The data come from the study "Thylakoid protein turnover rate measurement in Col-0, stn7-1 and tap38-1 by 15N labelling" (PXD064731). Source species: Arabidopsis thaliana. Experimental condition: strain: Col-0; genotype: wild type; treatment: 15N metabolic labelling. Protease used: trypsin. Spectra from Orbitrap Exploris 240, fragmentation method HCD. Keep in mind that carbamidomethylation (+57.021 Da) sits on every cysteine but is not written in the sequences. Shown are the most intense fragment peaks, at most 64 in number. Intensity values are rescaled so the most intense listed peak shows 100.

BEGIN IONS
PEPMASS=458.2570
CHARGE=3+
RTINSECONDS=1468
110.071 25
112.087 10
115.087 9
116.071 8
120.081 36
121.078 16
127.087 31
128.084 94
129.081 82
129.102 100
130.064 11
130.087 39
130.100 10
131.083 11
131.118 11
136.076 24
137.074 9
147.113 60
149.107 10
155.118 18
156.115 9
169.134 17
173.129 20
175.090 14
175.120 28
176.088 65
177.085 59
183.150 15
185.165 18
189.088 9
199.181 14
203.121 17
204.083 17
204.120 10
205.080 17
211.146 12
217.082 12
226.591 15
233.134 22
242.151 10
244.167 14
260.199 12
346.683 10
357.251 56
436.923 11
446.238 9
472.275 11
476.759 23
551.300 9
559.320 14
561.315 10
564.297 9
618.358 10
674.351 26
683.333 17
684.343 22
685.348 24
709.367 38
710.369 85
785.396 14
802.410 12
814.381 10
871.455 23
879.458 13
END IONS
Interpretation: M(+15.99)LIKPNSTDPLK
Confidence: 90%
Elemental formula: C60H105N15O19S; Calculated monoisotopic mass: 1371.7432 Da; Precursor error: +4.4 ppm; Cleavages seen: 5 of 11; Order not shown by the fragments: M1-K4, P5-T8
Interpreted peaks: y1-H2O+ at 129.102, y1-NH3+ at 130.087, y1+ at 147.113, a2+ at 233.134, y2+ at 260.199, y3+ at 357.251, p-CH4SO+++ at 436.923, y4+ at 472.275, y8+ at 871.455